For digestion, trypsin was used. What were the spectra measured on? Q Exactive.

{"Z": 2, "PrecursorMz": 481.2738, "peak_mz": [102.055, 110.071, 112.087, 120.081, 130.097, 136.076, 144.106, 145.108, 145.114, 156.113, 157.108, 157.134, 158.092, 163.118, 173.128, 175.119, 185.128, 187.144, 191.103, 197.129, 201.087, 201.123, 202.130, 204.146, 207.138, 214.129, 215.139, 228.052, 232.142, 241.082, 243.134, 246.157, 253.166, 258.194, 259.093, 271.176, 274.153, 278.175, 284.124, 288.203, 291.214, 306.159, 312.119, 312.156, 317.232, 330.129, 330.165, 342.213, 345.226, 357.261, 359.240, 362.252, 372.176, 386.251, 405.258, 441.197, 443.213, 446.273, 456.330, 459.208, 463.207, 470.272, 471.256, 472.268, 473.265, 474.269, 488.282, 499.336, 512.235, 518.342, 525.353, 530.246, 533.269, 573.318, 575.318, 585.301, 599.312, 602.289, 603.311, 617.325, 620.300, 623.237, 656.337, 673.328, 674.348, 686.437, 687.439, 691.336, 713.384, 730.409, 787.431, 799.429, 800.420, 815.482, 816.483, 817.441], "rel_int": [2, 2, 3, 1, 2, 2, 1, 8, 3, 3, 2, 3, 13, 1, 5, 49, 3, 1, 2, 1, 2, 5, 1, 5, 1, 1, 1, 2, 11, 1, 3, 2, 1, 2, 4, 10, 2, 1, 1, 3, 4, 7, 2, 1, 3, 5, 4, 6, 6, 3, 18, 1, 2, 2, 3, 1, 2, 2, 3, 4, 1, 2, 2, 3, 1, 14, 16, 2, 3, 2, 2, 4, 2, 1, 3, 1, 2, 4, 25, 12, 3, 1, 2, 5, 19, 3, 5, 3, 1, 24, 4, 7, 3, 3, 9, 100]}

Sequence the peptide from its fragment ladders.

Precursor m/z = 481.2738, charge = 2+, neutral mass = 960.533 Da.

Series: y; read from: C-terminus; start: water plus a proton (19.018):
y1 175.119: +156.101 = R
y2 288.203: +113.084 = L/I
y3 359.240: +71.037 = A
y4 488.282: +129.042 = E
y5 617.325: +129.043 = E
y6 730.409: +113.084 = L/I
Step from the final y ion to the whole peptide (MH+): 231.13 = S with the terminal +144.10

b ladder (N-terminus first), start = proton (1.007):
b1 232.142: +231.135 = S with the terminal +144.10
b2 345.226: +113.084 = L/I
b3 474.269: +129.043 = E
b4 603.311: +129.042 = E
b5 674.348: +71.037 = A
b6 787.431: +113.083 = L/I
What remains between the final b ion and the whole peptide (MH+, less water)? 156.10 = R

Assigned peptide (itraq4)-SLEEALR, theoretical mass 960.536 Da. The ladders do not distinguish L from I.

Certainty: 0.95
Annotation: y1 = 175.12; y2 = 288.20; y3 = 359.24; y4 = 488.28; y5 = 617.33; y6 = 730.41; b1 = 232.14; b2 = 345.23; b3 = 474.27; b4 = 603.31; b5 = 674.35; b6 = 787.43; y1-H2O = 157.11; y1-NH3 = 158.09; y2-NH3 = 271.18; y3-NH3 = 342.21; y4-H2O = 470.27; y4-NH3 = 471.26; y5-H2O = 599.31; y6-NH3 = 713.38; b4-H2O = 585.30; b5-H2O = 656.34; a1 = 204.15; a2 = 317.23; a3 = 446.27; a4 = 575.32; precursor-H2O++ = 472.27; int. AL-CO = 157.13; int. AL = 185.13; int. EA = 201.09; int. LE-CO = 215.14; int. EE-H2O = 241.08; int. LE = 243.13; int. EE = 259.09; int. EEA-H2O = 312.12; int. EEA = 330.13; int. LEE = 372.18; int. LEEA = 443.21; E immonium = 102.06; R-NH3 immonium = 112.09; cleaved tag = 145.11